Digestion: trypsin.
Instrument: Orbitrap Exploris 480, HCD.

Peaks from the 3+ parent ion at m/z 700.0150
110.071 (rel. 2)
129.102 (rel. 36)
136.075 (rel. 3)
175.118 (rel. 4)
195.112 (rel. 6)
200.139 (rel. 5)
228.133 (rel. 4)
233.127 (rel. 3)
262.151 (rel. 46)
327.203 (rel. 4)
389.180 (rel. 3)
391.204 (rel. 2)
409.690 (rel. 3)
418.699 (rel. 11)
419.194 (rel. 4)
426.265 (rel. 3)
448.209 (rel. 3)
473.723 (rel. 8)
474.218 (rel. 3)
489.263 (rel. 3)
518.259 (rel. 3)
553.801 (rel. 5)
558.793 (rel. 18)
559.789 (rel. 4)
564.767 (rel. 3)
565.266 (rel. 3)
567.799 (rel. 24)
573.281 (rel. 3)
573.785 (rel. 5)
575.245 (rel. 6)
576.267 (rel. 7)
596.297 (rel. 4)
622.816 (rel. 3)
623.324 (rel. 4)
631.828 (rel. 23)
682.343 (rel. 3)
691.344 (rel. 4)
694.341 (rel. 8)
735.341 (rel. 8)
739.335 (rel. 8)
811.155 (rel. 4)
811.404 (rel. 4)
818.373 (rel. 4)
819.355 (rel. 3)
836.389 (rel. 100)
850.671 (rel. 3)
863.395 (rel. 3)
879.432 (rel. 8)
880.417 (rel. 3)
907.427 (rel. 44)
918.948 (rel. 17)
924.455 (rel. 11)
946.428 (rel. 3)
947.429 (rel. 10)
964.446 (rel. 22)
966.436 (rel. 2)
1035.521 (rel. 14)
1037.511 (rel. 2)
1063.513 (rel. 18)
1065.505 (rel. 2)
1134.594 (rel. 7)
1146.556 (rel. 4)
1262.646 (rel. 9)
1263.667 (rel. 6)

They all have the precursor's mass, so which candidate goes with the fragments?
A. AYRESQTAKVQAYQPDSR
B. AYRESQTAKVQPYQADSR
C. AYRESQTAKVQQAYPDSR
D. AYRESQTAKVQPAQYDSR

B, that is, AYRESQTAKVQPYQADSR. b and y ions with a match: 17 for A, 20 for B, 17 for C and 18 for D.

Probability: 0.99
Peak annotations: 175.118 (y1); 262.151 (y2); 448.209 (y4); 576.267 (y5); 739.335 (y6); 964.446 (y8); 1063.513 (y9); 682.343 (y12^2); 391.204 (b3); 735.341 (b6); 836.389 (b7); 418.699 (b7^2); 907.427 (b8); 1035.521 (b9); 518.259 (b9^2); 1134.594 (b10); 567.799 (b10^2); 1262.646 (b11); 631.828 (b11^2); 918.948 (b16^2); 946.428 (y8-H2O); 947.429 (y8-NH3); 473.723 (y8-H2O^2); 474.218 (y8-NH3^2); 818.373 (b7-H2O); 819.355 (b7-NH3); 409.690 (b7-H2O^2); 558.793 (b10-H2O^2); 622.816 (b11-H2O^2); 879.432 (a8); 694.341 (parent-NH3^3); 200.139 (int(AK)); 228.133 (int(VQ)); 389.180 (int(QPY)); 575.245 (int(PYQAD)); 136.075 (imm Y)